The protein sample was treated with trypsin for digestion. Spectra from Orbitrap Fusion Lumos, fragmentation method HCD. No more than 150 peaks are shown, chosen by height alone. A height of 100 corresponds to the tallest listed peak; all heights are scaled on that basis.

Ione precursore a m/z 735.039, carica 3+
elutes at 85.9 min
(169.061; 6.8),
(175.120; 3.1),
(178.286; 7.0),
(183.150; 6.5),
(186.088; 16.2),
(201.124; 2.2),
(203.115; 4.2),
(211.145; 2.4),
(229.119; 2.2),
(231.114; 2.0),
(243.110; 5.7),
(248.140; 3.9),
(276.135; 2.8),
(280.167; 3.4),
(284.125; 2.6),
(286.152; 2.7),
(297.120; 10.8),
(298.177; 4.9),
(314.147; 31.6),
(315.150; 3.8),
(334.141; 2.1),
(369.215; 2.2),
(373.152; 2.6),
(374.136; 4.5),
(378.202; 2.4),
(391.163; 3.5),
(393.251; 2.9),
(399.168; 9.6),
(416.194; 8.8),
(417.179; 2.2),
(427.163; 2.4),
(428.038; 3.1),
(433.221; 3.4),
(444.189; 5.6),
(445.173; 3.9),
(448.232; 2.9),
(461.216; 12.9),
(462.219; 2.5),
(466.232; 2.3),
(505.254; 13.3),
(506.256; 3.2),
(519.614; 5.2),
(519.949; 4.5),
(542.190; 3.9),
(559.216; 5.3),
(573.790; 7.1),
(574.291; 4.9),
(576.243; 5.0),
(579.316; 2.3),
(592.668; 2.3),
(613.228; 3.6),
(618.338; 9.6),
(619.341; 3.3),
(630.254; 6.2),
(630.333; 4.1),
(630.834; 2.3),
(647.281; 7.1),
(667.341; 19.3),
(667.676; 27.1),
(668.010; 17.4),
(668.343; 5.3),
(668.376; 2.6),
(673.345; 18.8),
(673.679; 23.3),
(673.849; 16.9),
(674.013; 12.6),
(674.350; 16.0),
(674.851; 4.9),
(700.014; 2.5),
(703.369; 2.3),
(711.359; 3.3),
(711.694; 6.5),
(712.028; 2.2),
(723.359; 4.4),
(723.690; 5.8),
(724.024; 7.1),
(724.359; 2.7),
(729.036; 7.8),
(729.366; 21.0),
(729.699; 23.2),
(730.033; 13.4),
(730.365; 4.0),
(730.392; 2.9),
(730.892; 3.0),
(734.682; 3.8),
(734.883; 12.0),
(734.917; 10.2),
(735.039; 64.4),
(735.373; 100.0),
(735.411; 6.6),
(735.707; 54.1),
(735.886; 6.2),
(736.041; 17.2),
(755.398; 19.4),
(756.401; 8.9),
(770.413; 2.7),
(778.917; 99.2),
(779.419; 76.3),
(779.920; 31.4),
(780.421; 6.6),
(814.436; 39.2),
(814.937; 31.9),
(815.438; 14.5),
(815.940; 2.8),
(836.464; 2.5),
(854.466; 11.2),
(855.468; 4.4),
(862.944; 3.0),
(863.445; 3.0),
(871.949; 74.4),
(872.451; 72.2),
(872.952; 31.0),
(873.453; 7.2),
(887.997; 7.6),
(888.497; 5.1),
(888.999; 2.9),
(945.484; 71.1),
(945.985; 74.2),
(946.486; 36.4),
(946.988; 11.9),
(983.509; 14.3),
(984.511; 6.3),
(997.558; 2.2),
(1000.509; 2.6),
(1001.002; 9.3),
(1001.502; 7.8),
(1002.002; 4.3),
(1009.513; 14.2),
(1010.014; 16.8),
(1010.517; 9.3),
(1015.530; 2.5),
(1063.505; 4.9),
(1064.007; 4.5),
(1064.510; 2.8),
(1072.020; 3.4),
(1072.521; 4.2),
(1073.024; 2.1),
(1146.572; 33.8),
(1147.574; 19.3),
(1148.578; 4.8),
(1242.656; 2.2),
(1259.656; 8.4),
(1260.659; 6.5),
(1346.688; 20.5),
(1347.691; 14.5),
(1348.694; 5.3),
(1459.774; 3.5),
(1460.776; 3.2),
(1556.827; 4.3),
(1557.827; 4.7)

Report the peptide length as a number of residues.
Residue count: 19.

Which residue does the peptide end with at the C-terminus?
Residue: arginine (R).

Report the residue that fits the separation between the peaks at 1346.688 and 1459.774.
Delta = 113.086; match: leucine or isoleucine (L/I) (residue mass 113.084).

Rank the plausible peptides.
  ANQFDAPISIYEVHLGSWR: near certain, 99%

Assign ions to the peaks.
169.061 [b2-NH3], 175.120 [y1], 183.150 [internal PI-CO], 186.088 [b2], 201.124 [internal IS], 211.145 [internal PI], 229.119 [internal EV], 243.110 [internal NQ], 248.140 [internal QF-CO], 276.135 [internal QF], 280.167 [internal PIS-H2O], 284.125 [internal DAP], 286.152 [a3], 297.120 [b3-NH3], 298.177 [internal PIS], 314.147 [b3], 315.150 [b3 13C], 334.141 [internal FDA], 369.215 [internal APIS], 378.202 [y6^2+], 391.163 [internal QFD], 433.221 [a4], 444.189 [b4-NH3], 448.232 [y3], 461.216 [b4], 462.219 [b4 13C], 505.254 [y4], 506.256 [y4 13C], 559.216 [b5-NH3], 573.790 [y9^2+], 574.291 [y9^2+ 13C], 576.243 [b5], 618.338 [y5], 619.341 [y5 13C], 630.254 [b6-NH3], 630.333 [y10^2+], 630.834 [y10^2+ 13C], 647.281 [b6], 673.345 [y17^3+], 673.679 [y17^3+ 13C], 674.013 [y17^3+ 13C2], 674.350 [y17^3+ 13C3], 703.369 [internal PISIYE], 711.359 [y18^3+], 711.694 [y18^3+ 13C], 712.028 [y18^3+ 13C2], 729.036 [p-H2O^3+], 729.366 [p-NH3^3+], 729.699 [p-NH3^3+ 13C], 730.033 [p-NH3^3+ 13C2], 730.365 [p-NH3^3+ 13C3], 730.392 [y12^2+], 730.892 [y12^2+ 13C], 735.039 [p^3+], 735.373 [p^3+ 13C], 735.707 [p^3+ 13C2], 736.041 [p^3+ 13C3], 755.398 [y6], 756.401 [y6 13C], 778.917 [y13^2+], 779.419 [y13^2+ 13C], 779.920 [y13^2+ 13C2], 780.421 [y13^2+ 13C3], 814.436 [y14^2+], 814.937 [y14^2+ 13C], 815.438 [y14^2+ 13C2], 815.940 [y14^2+ 13C3], 854.466 [y7], 855.468 [y7 13C], 862.944 [y15-H2O^2+], 863.445 [y15-H2O^2+ 13C], 871.949 [y15^2+], 872.451 [y15^2+ 13C], 872.952 [y15^2+ 13C2], 873.453 [y15^2+ 13C3], 945.484 [y16^2+], 945.985 [y16^2+ 13C], 946.486 [y16^2+ 13C2], 946.988 [y16^2+ 13C3], 983.509 [y8], 984.511 [y8 13C], 1000.509 [y17-H2O^2+], 1001.002 [y17-NH3^2+], 1001.502 [y17-NH3^2+ 13C], 1002.002 [y17-NH3^2+ 13C2], 1009.513 [y17^2+], 1010.014 [y17^2+ 13C], 1010.517 [y17^2+ 13C2], 1146.572 [y9], 1147.574 [y9 13C], 1148.578 [y9 13C2], 1259.656 [y10], 1260.659 [y10 13C], 1346.688 [y11], 1347.691 [y11 13C], 1348.694 [y11 13C2], 1459.774 [y12], 1460.776 [y12 13C], 1556.827 [y13], 1557.827 [y13 13C]